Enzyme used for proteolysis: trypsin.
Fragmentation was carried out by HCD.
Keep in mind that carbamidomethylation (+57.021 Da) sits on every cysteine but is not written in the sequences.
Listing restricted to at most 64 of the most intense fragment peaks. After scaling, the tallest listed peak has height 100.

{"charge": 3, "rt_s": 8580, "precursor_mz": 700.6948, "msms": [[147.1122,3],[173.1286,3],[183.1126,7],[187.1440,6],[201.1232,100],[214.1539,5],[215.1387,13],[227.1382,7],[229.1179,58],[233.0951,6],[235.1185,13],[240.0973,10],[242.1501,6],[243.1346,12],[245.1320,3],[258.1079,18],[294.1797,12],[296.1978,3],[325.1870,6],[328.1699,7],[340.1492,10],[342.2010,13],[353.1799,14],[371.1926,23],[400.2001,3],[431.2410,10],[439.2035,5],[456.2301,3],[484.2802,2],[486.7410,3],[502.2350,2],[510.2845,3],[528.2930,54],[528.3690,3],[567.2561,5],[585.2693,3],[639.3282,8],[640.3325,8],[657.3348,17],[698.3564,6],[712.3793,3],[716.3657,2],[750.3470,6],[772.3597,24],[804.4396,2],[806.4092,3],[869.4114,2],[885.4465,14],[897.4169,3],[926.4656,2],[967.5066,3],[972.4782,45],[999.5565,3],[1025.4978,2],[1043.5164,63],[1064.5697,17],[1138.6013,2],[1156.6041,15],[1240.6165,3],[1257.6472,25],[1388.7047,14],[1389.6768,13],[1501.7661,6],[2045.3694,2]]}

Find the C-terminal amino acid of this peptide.
That is lysine (K).

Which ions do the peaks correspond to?
y1 +K = 147.1122, y2 +F = 294.1797, y3 +H = 431.2410, y4 +P = 528.2930, y5 +E = 657.3348, y6 +D = 772.3597, y7 +L = 885.4465, y8 +S = 972.4782, y8++ = 486.7410, y9 +A = 1043.5164, y10 +I = 1156.6041, y11 +T = 1257.6472, y12 +M = 1388.7047, y13 +L = 1501.7661, b2 +DL = 229.1179, b3 +I = 342.2010, b6 +EQL = 712.3793, y4-H2O = 510.2845, y5-H2O = 639.3282, y9-H2O = 1025.4978, y10-H2O = 1138.6013, y11-NH3 = 1240.6165, y14-H2O++ = 806.4092, b8-H2O = 926.4656, a2 = 201.1232, int. TI-CO = 187.1440, int. QL-CO = 214.1539, int. TI = 215.1387, int. MT = 233.0951, int. PH = 235.1185, int. EQ-H2O = 240.0973, int. QL = 242.1501, int. IE = 243.1346, int. LM = 245.1320, int. EQ = 258.1079, int. IEQ-H2O = 353.1799, int. IEQ = 371.1926, int. EQLM = 502.2350

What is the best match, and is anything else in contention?
DLIEQLMTIASLDEPHFK
Certainty: 0.99